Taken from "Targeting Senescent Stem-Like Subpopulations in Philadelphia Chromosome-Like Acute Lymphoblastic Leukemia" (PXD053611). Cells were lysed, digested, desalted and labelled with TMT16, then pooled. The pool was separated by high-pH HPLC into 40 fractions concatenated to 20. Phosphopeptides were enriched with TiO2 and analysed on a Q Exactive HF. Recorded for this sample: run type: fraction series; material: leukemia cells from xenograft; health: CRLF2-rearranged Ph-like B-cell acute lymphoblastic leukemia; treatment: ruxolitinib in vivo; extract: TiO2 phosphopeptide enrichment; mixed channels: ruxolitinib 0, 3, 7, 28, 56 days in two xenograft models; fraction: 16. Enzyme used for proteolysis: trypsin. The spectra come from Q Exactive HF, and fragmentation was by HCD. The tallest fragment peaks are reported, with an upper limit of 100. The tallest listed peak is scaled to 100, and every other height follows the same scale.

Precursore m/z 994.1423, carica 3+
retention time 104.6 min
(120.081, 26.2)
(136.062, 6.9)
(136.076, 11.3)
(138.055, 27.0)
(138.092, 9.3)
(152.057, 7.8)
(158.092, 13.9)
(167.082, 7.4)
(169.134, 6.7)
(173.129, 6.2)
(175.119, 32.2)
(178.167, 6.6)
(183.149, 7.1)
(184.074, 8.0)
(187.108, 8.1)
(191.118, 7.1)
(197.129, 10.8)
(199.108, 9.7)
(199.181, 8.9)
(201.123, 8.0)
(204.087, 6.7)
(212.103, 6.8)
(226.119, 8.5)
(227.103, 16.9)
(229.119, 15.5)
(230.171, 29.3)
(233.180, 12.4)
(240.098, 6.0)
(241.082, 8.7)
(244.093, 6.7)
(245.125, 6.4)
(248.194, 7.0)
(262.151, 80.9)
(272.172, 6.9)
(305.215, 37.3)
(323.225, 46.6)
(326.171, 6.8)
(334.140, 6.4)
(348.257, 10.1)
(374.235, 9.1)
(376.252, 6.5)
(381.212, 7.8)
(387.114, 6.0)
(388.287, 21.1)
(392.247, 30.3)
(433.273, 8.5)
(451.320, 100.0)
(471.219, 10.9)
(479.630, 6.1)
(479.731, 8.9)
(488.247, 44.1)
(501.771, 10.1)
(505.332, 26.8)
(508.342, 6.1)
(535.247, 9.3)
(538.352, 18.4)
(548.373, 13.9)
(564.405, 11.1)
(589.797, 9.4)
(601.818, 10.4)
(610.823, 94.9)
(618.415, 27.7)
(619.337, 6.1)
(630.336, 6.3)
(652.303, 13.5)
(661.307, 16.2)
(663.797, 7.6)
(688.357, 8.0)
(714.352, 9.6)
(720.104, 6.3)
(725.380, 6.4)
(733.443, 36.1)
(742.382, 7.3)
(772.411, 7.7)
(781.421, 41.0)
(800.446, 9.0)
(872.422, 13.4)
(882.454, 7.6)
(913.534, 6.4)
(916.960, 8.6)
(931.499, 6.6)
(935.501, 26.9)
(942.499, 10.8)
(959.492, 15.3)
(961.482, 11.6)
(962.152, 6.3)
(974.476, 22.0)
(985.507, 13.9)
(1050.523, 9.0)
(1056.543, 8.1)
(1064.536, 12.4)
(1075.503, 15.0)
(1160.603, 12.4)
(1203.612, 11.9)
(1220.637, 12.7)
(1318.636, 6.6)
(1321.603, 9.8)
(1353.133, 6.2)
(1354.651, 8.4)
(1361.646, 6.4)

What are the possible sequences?
[TMTpro]-SLLDSDDS[Phospho]SDLLDFALSASRPESR
Assignment confidence: 0.90
Alternatives: [TMTpro]-SLLDSDDSS[Phospho]DLLDFALSASRPESR (prob. 0.05)
These differ only in where the modification sits.

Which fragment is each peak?
120.081 [imm. F], 158.092 [y1-NH3], 173.129 [int(LS-CO)], 175.119 [y1], 199.108 [int(PE-CO)], 201.123 [int(LS)], 227.103 [int(PE)], 229.119 [int(LD)], 245.125 [y2-NH3], 262.151 [y2], 305.215 [intact tag], 334.140 [int(DFA)], 392.247 [b1], 471.219 [y4-NH3], 488.247 [y4], 501.771 [y9 2+], 505.332 [b2], 601.818 [y11-H2O 2+], 610.823 [y11 2+], 618.415 [b3], 714.352 [y6-NH3], 733.443 [b4], 772.411 [y14-H2O 2+], 781.421 [y14 2+], 872.422 [y8-NH3], 882.454 [y16 2+], 916.960 [y17-H3PO4 2+], 935.501 [b6], 961.482 [prec-H3PO4 3+], 974.476 [y18-H3PO4 2+], 985.507 [y9-NH3], 1050.523 [b7], 1056.543 [y10-NH3], 1075.503 [y20-H3PO4 2+], 1203.612 [y11-NH3], 1220.637 [y11], 1318.636 [y12-NH3], 1321.603 [b10-H3PO4]

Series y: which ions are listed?
y1, y2, y4, y9, y11, y14 and y16.